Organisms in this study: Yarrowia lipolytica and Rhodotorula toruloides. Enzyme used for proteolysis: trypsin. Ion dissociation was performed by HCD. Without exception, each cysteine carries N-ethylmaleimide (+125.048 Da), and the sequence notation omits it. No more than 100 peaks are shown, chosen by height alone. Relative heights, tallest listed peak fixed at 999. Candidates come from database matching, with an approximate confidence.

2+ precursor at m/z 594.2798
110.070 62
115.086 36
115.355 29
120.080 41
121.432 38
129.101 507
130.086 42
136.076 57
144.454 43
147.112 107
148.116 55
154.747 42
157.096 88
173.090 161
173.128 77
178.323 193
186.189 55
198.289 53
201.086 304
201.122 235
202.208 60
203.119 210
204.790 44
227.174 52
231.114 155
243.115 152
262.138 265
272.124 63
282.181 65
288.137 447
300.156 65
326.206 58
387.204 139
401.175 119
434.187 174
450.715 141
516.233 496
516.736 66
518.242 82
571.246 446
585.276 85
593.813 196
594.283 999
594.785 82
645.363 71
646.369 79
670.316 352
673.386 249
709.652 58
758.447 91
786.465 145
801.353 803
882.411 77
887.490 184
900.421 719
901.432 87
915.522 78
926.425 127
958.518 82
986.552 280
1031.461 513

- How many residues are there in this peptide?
  11 residues long.

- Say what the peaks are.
  y1 +K (147.112) | y2 +D (262.138) | y4 +GD (434.187) | y5 +H (571.246) | y6 +V (670.316) | y7 +M (801.353) | y7(2+) (401.175) | y8 +V (900.421) | y8(2+) (450.715) | y9 +M (1031.461) | y9(2+) (516.233) | b2 +GV (157.096) | b3 +M (288.137) | b4 +V (387.204) | b5 +M (518.242) | b9 (926.425) | y1-NH3 (130.086) | y8-H2O (882.411) | a2 (129.101) | prec-H2O(2+) (585.276) | prec(2+) (594.283) | VM-CO internal (203.119) | VM internal (231.114) | imm H (110.070) | y9(2+) 13C (516.736) | prec(2+) 13C (594.785) | y8 13C (901.432)

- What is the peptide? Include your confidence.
  GVMVMVHGDDK
Reliability: secure
Lower-ranked matches: none

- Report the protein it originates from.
  proline--tRNA ligase (Rt10032_c03g1373, A0A511KBP8, Rhodotorula toruloides), residues 476 to 486 (other genes whose proteins hold it: 2).

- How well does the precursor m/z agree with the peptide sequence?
  The theoretical m/z is 594.2810, which gives an error of -2.0 ppm.